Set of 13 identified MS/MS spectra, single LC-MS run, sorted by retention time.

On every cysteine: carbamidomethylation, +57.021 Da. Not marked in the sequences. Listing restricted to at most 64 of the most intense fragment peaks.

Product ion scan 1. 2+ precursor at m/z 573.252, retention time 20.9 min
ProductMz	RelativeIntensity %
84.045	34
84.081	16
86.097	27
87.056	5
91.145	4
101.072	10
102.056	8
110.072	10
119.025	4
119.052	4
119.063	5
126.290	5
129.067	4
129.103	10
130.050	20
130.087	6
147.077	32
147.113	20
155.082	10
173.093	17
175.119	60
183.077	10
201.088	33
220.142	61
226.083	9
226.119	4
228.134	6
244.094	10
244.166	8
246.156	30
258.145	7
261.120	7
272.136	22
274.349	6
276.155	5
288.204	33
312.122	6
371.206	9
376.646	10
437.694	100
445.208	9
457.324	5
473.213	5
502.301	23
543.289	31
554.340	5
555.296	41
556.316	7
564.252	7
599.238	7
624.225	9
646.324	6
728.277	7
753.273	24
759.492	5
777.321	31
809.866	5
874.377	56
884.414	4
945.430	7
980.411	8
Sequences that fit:
* EAAPGGEEEEK (0.99)
Cleavages seen: 5 of 10; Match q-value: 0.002
Annotation:
  437.694 y8(2+)
  874.377 y8
  84.045 immonium E-H2O
  201.088 b2
  777.321 y7
  147.113 y1
  173.093 a2
  84.081 immonium K-NH3
  129.103 y1-H2O
  244.094 int(GGE)
  183.077 b2-H2O
  226.083 int(GGE-H2O)
  102.056 a1
  945.430 y9
  258.145 y2-H2O
  564.252 parent-H2O(2+)
  130.087 y1-NH3
  473.213 y9(2+)
  276.155 y2
  226.119 int(APG)

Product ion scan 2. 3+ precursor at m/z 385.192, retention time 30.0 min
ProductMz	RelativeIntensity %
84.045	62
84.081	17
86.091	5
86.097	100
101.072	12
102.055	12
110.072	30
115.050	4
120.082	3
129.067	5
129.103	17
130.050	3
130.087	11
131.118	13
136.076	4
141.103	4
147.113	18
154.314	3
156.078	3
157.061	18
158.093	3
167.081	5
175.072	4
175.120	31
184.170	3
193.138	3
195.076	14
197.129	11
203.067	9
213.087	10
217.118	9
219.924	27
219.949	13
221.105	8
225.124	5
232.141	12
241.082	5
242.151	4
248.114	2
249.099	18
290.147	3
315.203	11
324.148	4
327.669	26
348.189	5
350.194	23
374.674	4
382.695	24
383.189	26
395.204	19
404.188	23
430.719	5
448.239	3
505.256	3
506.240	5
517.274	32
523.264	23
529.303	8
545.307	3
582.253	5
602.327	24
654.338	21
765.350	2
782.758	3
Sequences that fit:
* EELQHLNDR (0.99)
Cleavages seen: 6 of 8; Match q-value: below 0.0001; Species: Drosophila melanogaster
Annotation:
  86.097 immonium L/I
  84.045 immonium E-H2O
  517.274 y4
  175.120 y1
  110.072 immonium H
  383.189 y6-NH3(2+)
  327.669 y5(2+)
  382.695 y6-H2O(2+)
  404.188 y3
  654.338 y5
  101.072 immonium Q
  102.055 a1
  241.082 b2-H2O
  242.151 int(LQ)
  290.147 y2
  448.239 y7(2+)
  158.093 y1-NH3
  765.350 y6-NH3

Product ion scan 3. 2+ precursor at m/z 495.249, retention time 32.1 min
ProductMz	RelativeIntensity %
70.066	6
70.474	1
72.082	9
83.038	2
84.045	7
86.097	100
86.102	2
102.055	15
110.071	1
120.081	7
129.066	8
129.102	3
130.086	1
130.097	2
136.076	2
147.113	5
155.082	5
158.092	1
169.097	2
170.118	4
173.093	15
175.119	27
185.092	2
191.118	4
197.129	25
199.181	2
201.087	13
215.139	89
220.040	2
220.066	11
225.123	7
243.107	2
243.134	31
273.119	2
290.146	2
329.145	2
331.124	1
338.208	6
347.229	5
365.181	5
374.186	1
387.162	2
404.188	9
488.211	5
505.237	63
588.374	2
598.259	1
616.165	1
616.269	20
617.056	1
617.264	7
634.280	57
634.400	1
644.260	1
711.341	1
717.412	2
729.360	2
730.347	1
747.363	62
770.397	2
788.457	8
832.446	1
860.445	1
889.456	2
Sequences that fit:
* EILETNDR (0.99)
Cleavages seen: 7 of 7; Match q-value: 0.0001; Species: Drosophila melanogaster
Annotation:
  86.097 immonium L/I
  215.139 a2
  505.237 y4
  747.363 y6
  634.280 y5
  243.134 b2
  175.119 y1
  616.269 y5-H2O
  102.055 a1
  404.188 y3
  225.123 b2-H2O
  84.045 immonium E-H2O
  338.208 b3-H2O
  365.181 y6-H2O(2+)
  488.211 y4-NH3
  273.119 y2-NH3
  387.162 y3-NH3
  290.146 y2
  729.360 y6-H2O
  331.124 int(TND)
  158.092 y1-NH3
  374.186 y6(2+)
  860.445 y7
Probable second peptide in the scan: AEAEQITVK (2+, m/z 494.77): y1 147.113, b2 201.087, y3 347.229, y5 588.374, y6 717.412, y7 788.457

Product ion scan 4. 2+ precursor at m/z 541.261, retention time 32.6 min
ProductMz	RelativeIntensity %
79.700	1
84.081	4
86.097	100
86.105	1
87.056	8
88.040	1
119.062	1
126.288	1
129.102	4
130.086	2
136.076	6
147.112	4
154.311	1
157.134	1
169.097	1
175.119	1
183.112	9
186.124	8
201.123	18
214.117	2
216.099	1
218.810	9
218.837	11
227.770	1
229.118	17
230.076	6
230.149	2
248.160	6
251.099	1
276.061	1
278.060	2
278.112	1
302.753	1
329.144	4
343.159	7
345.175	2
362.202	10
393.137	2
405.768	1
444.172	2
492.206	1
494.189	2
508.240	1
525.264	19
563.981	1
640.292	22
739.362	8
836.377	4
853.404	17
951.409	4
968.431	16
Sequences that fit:
* IDNVDYNTK (0.99)
Cleavages seen: 8 of 8; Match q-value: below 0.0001; Species: Drosophila melanogaster
Annotation:
  86.097 immonium L/I
  640.292 y5
  525.264 y4
  201.123 a2
  853.404 y7
  229.118 b2
  968.431 y8
  362.202 y3
  186.124 int(NV-CO)
  739.362 y6
  87.056 immonium N
  343.159 b3
  230.076 int(DN)
  248.160 y2
  136.076 immonium Y
  951.409 y8-NH3
  84.081 immonium K-NH3
  836.377 y7-NH3
  147.112 y1
  129.102 y1-H2O
  329.144 int(DNV)
  345.175 y3-NH3
  130.086 y1-NH3
  214.117 int(NV)
  230.149 y2-H2O
  393.137 int(DYN)
  444.172 int(DNVD)
  494.189 int(DYNT)
  508.240 y4-NH3
  278.112 int(YN)
  88.040 immonium D
  492.206 int(NVDY)
  216.099 int(NT)

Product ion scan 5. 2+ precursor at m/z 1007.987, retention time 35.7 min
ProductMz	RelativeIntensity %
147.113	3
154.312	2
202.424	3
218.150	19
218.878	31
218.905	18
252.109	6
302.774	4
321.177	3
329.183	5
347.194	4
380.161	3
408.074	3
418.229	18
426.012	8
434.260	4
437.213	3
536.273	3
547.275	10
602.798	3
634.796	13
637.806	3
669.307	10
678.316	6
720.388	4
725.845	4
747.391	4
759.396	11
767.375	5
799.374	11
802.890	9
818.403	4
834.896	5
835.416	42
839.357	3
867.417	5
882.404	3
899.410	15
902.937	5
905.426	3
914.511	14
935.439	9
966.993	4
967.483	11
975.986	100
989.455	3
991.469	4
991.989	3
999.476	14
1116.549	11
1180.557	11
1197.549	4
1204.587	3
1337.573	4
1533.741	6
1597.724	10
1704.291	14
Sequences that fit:
* NHQRALDSM(ox)QASLEAEAK (0.99)
Cleavages seen: 13 of 17; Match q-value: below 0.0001
Annotation:
  975.986 parent-CH4SO(2+)
  835.416 b7
  218.150 y2
  418.229 y4
  899.410 b16(2+)
  999.476 parent-NH3(2+)
  634.796 b11(2+)
  799.374 b14(2+)
  1180.557 y11
  1116.549 y11-CH4SO
  547.275 y5
  1597.724 b14
  669.307 b12-H2O(2+)
  1533.741 b14-CH4SO
  252.109 b2
  678.316 b12(2+)
  329.183 y3-H2O
  834.896 b15(2+)
  720.388 b6
  747.391 y7
  347.194 y3
  725.845 b13-H2O(2+)
  818.403 y15(2+)
  1197.549 b10
  147.113 y1
  380.161 b3
  536.273 b4
  1204.587 b11-CH4SO
  905.426 b8-NH3

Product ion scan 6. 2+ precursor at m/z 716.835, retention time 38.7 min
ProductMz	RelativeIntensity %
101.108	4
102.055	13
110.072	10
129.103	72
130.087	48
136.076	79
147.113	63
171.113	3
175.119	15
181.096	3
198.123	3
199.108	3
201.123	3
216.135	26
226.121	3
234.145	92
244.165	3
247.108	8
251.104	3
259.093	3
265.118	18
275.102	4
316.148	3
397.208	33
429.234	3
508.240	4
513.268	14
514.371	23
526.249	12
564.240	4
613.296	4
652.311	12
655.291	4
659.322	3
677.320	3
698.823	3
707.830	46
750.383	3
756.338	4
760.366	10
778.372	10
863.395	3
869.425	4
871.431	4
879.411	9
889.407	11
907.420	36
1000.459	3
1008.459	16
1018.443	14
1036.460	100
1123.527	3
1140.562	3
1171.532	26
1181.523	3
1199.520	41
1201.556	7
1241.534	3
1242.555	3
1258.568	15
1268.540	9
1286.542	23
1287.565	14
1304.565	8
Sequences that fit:
* EYDRLTEEYSK (0.99)
Cleavages seen: 10 of 10; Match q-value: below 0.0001; Species: Drosophila melanogaster
Annotation:
  1036.460 b8
  234.145 y2
  136.076 immonium Y
  129.103 y1-H2O
  147.113 y1
  130.087 y1-NH3
  707.830 parent-H2O(2+)
  1199.520 b9
  907.420 b7
  397.208 y3
  216.135 y2-H2O
  1171.532 a9
  1286.542 b10
  265.118 a2
  1008.459 a8
  1018.443 b8-H2O
  513.268 y8(2+)
  102.055 a1
  526.249 y4
  652.311 y10(2+)
  889.407 b7-H2O
  778.372 b6
  760.366 b6-H2O
  1268.540 b10-H2O
  655.291 y5
  756.338 y6
  508.240 y4-H2O
  869.425 y7
  101.108 immonium K
  564.240 b4
  275.102 b2-H2O
  1181.523 b9-H2O
  1140.562 y9
  659.322 b5-H2O
  1123.527 y9-NH3
  259.093 int(EE)
  251.104 int(YS)
  677.320 b5
  750.383 a6

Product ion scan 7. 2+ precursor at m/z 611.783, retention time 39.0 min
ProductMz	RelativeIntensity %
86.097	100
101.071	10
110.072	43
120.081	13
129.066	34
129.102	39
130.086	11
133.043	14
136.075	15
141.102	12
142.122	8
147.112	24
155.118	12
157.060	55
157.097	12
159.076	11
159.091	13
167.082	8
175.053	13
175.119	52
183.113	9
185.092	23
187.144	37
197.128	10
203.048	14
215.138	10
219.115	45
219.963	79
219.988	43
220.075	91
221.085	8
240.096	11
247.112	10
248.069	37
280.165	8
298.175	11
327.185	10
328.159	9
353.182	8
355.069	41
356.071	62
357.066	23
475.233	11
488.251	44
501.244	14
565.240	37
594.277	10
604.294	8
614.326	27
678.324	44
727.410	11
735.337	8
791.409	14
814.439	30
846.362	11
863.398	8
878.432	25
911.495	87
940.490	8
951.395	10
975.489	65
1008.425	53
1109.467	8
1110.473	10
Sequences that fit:
* CSPSLLNEM(ox)R (0.99)
Cleavages seen: 5 of 9; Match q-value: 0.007; Species: Drosophila melanogaster
Annotation:
  86.097 immonium L/I
  220.075 a2
  911.495 y8-CH4SO
  975.489 y8
  175.119 y1
  488.251 y8(2+)
  678.324 y5
  248.069 b2
  565.240 y4
  814.439 y7-CH4SO
  614.326 y5-CH4SO
  791.409 y6
  501.244 y4-CH4SO
  133.043 a1
  727.410 y6-CH4SO
  298.175 int(PSL)
  280.165 int(PSL-H2O)

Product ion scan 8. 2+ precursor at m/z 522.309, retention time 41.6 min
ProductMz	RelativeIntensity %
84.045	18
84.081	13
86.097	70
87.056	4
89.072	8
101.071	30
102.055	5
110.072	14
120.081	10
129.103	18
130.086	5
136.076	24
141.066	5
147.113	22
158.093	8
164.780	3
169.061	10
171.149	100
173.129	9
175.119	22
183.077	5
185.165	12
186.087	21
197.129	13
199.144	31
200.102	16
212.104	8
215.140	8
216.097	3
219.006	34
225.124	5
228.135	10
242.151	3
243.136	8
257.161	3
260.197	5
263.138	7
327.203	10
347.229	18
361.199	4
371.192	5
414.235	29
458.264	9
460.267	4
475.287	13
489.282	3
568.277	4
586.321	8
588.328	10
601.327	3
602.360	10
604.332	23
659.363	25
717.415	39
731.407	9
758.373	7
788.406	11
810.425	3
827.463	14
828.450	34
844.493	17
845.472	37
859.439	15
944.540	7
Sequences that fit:
* VVQLEQSLK (0.99)
Cleavages seen: 8 of 8; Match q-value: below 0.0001
Annotation:
  171.149 a2
  86.097 immonium L/I
  717.415 y6
  845.472 y7
  828.450 y7-NH3
  199.144 b2
  101.071 immonium Q
  414.235 y7-H2O(2+)
  604.332 y5
  147.113 y1
  84.045 immonium E-H2O
  129.103 y1-H2O
  347.229 y3
  827.463 y7-H2O
  84.081 immonium K-NH3
  475.287 y4
  228.135 int(VQ)
  327.203 b3
  458.264 y4-NH3
  215.140 int(LE-CO)
  586.321 y5-H2O
  243.136 int(LE)
  944.540 y8
  130.086 y1-NH3
  225.124 int(LE-H2O)
  102.055 immonium E
  260.197 y2
  371.192 int(QLE)
  242.151 int(QL)
  216.097 int(QS)
Probable second peptide in the scan: ANAEAQVWR (2+, m/z 522.76): y1 175.119, b2 186.087, y2 361.199, y3 460.267, y4 588.328, y5 659.363, y6 788.406, y7 859.439

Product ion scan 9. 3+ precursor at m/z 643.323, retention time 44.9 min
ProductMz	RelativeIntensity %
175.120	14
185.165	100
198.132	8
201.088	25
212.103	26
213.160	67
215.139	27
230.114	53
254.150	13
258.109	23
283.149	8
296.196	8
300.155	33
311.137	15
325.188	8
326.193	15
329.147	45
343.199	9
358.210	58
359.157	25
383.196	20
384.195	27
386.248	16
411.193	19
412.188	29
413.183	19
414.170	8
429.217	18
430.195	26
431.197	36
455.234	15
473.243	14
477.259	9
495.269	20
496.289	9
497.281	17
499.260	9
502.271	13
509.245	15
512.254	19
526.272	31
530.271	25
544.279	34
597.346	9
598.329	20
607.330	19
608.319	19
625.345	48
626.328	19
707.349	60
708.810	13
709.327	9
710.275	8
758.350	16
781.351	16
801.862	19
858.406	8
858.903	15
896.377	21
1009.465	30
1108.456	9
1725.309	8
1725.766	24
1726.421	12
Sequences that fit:
* VLLSVGGDHDIDPDHPNK (0.90)
Cleavages seen: 7 of 17; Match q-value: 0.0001; Species: Drosophila melanogaster
Annotation:
  185.165 a2
  213.160 b2
  707.349 y6
  358.210 y3
  329.147 int(VGGD)
  495.269 y4
  801.862 y15(2+)
  758.350 y14(2+)
  858.903 y16(2+) isotope
  708.810 y13(2+)
  477.259 y4-H2O
  858.406 y16(2+)

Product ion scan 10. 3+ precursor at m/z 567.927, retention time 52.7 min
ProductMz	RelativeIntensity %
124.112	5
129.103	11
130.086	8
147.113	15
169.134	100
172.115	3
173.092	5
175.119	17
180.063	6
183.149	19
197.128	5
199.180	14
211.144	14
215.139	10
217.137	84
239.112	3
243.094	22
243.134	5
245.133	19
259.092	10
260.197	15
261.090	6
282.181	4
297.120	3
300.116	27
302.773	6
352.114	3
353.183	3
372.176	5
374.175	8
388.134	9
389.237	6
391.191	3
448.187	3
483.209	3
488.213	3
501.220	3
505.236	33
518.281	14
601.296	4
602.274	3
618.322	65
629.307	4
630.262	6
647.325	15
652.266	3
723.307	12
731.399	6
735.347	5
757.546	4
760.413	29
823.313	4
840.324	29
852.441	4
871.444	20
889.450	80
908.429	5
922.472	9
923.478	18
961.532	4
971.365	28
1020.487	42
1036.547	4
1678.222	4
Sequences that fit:
* DWTHEGNMIINTDR (0.90)
Cleavages seen: 6 of 13; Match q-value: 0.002; Species: Drosophila melanogaster
Annotation:
  618.322 y5
  505.236 y4
  840.324 b7
  971.365 b8
  175.119 y1
  731.399 y6
  601.296 y5-NH3
  391.191 y3
  488.213 y4-NH3
Probable second peptide in the scan: IMELEEELK (2+, m/z 567.29): y1 147.113, b2 245.133, y2 260.197, b3 374.175, y3 389.237, y4 518.281, y5 647.325, y7 889.450, y8 1020.487

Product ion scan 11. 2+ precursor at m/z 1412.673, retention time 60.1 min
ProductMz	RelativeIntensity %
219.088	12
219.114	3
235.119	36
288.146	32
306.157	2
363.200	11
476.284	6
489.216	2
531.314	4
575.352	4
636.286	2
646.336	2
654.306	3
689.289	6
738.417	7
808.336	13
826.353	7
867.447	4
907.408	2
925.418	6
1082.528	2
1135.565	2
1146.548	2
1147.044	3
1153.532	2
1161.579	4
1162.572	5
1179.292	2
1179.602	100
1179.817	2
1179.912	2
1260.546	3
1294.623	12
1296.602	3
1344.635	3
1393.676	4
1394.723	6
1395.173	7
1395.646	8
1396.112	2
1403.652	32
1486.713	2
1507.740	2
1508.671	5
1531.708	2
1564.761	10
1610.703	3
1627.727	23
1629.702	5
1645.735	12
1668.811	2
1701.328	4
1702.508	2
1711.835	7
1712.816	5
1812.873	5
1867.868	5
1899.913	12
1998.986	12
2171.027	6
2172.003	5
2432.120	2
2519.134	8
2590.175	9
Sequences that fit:
* HPASNFGDVSTFGNVDPTNEYVISTR (0.90)
Cleavages seen: 19 of 25; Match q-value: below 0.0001; Species: Drosophila melanogaster
Annotation:
  1179.602 y10
  235.119 b2
  1403.652 parent-H2O(2+)
  288.146 b3-H2O
  1627.727 b16-H2O
  808.336 b8-H2O
  1899.913 y17
  1998.986 y18
  1645.735 b16
  1294.623 y11
  363.200 y3
  1564.761 y14
  2590.175 y24
  2519.134 y23
  1711.835 y15
  826.353 b8
  738.417 y6
  2171.027 y20
  476.284 y4
  925.418 b9
  1812.873 y16
  1162.572 y10-NH3
  1393.676 y12
  575.352 y5
  867.447 y7
  1161.579 y10-H2O
  1260.546 b12
  654.306 b6
  1507.740 y13
  636.286 b6-H2O
  907.408 b9-H2O
  306.157 b3
  489.216 b5-H2O
  2432.120 y22
  1082.528 y9

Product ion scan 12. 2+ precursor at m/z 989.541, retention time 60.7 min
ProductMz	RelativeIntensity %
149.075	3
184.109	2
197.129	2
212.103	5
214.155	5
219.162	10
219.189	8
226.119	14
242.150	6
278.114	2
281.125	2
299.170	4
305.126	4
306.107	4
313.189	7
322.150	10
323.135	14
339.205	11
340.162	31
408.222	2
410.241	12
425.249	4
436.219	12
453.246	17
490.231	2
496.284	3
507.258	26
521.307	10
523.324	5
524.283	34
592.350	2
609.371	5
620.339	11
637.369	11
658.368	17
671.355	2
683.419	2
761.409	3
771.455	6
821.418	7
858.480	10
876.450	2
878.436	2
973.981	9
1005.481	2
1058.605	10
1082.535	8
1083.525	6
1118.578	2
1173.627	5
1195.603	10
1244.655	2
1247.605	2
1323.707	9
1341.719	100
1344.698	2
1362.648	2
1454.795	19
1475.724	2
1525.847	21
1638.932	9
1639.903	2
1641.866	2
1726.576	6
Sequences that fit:
* NPQLALPADTVSLHGGFIK (0.99)
Cleavages seen: 12 of 18; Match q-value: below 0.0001
Annotation:
  1341.719 y13
  524.283 b5
  340.162 b3
  507.258 b5-NH3
  1525.847 y15
  1454.795 y14
  658.368 y6
  453.246 b4
  323.135 b3-NH3
  226.119 int(PQ)
  436.219 b4-NH3
  410.241 int(PQLA)
  620.339 b6-NH3
  339.205 int(PQL)
  637.369 b6
  1058.605 y10
  858.480 y8
  322.150 b3-H2O
  521.307 y5
  1638.932 y16
  1323.707 y13-H2O
  313.189 int(QLA)
  771.455 y7
  242.150 int(QL)
  212.103 b2
  609.371 a6
  1173.627 y11
  523.324 int(PQLAL)
  214.155 int(QL-CO)
  425.249 a4
  184.109 a2
  671.355 y13(2+)
  1244.655 y12

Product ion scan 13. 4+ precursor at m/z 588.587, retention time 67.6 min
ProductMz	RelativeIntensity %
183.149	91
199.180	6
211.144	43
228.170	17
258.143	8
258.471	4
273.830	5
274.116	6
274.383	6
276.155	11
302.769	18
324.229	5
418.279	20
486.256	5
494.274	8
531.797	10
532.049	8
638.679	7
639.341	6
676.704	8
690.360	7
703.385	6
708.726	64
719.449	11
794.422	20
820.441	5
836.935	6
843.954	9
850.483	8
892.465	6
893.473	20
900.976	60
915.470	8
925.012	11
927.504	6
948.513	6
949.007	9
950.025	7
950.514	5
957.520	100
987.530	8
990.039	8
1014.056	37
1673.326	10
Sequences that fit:
* VKPLLNVSRIEDEIARLEEK (0.90)
Cleavages seen: 8 of 19; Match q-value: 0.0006
Annotation:
  957.520 y16(2+)
  708.726 y18(3+)
  900.976 y15(2+)
  211.144 b2-NH3
  1014.056 y17(2+)
  794.422 y13(2+)
  228.170 b2
  276.155 y2
  531.797 y18(4+)
  843.954 y14(2+)
  949.007 y16-NH3(2+)
  532.049 y18(4+) isotope
  258.143 y2-H2O
  494.274 y8(2+)
  638.679 y16(3+)
  948.513 y16-H2O(2+)
  892.465 y15-NH3(2+)
  324.229 int(PLL)
Probable second peptide in the scan: NPLHIDPQMALLAGFK (3+, m/z 588.99): b6 690.360, y7 719.449, y8 850.483, b8 915.470

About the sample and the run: This one is from Drosophila melanogaster. Conditions of this sample: material: flight muscle. The peptides come from proteins digested with trypsin. For these measurements the instrument was Q Exactive HF and fragmentation was done by HCD.